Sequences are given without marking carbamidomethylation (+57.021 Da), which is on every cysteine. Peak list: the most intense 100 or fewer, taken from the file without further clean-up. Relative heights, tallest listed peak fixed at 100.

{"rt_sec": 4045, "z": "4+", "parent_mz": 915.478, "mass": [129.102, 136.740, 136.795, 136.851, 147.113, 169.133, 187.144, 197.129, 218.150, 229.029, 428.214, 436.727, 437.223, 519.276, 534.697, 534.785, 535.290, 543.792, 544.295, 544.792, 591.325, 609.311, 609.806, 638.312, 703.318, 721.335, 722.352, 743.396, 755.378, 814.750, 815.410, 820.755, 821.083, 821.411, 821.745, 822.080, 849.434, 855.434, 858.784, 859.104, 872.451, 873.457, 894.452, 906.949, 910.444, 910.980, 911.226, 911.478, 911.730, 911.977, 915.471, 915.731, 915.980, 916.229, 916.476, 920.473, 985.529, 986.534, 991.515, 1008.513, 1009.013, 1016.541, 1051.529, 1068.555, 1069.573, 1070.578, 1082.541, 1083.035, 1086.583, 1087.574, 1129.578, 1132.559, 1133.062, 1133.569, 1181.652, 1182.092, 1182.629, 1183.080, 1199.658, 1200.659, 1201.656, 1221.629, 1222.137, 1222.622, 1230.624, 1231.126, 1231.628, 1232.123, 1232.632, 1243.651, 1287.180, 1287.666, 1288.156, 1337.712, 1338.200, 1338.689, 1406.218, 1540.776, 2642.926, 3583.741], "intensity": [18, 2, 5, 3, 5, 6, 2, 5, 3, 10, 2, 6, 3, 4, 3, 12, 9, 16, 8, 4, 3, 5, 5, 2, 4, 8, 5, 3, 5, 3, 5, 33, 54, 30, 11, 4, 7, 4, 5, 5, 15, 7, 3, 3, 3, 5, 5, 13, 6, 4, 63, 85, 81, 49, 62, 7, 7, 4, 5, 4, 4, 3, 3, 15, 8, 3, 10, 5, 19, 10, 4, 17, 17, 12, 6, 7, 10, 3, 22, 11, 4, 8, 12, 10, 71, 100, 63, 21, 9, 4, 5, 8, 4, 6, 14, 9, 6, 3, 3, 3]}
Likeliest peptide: KLATQSNEITIPVTFESRAQLGGPEAAKSDETAAK, 0.99
Matched intensity: 61%
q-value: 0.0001
Source protein: Heat shock protein beta-1 (HSPB1, P04792)
Taxon: Homo sapiens
Fragment matches:
129.10	y(1)-H2O
147.11	y(1)
169.13	int. PV-CO
197.13	int. PV
218.15	y(2)
428.21	b(8)-NH3++
436.73	b(8)++
519.28	y(5)
534.79	b(10)-H2O++
535.29	b(10)-H2O++ isotope
543.79	b(10)++
544.30	b(10)++ isotope
544.79	b(10)++ 2nd isotope
591.33	b(11)-H2O++
609.31	y(12)++
703.32	y(7)-H2O
721.34	y(7)
743.40	b(7)
755.38	y(22)+++
820.76	y(24)+++
821.08	y(24)+++ isotope
821.41	y(24)+++ 2nd isotope
821.75	y(24)+++ 3rd isotope
849.43	y(8)
855.43	b(8)-NH3
872.45	b(8)
873.46	b(8) isotope
910.98	precursor-H2O++++
911.23	precursor-NH3++++
911.48	precursor-NH3++++ isotope
911.73	precursor-NH3++++ 2nd isotope
911.98	precursor-NH3++++ 3rd isotope
920.47	y(9)
985.53	b(9)
986.53	b(9) isotope
991.52	y(10)
1008.51	y(20)++
1009.01	y(20)++ isotope
1068.56	b(10)-H2O
1069.57	b(10)-NH3
1070.58	b(10)-NH3 isotope
1082.54	y(31)+++
1086.58	b(10)
1132.56	y(22)++
1133.06	y(22)++ isotope
1133.57	y(22)++ 2nd isotope
1181.65	b(11)-H2O
1182.09	y(23)++
1182.63	b(11)-NH3
1199.66	b(11)
1200.66	b(11) isotope
1201.66	b(11) 2nd isotope
1221.63	b(23)++
1222.14	b(23)++ isotope
1230.62	y(24)++
1231.13	y(24)++ isotope
1231.63	y(24)++ 2nd isotope
1232.12	y(24)++ 3rd isotope
1287.18	y(25)++
1337.71	y(26)++

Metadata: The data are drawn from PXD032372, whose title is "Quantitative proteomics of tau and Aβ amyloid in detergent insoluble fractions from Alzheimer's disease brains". The sample under study is from Homo sapiens. The sample: material: frontal cortex; clinical group: Alzheimer's disease. Cleavage enzyme: Lys-N. Mass spectrometer: Orbitrap Eclipse. Fragmentation method: HCD.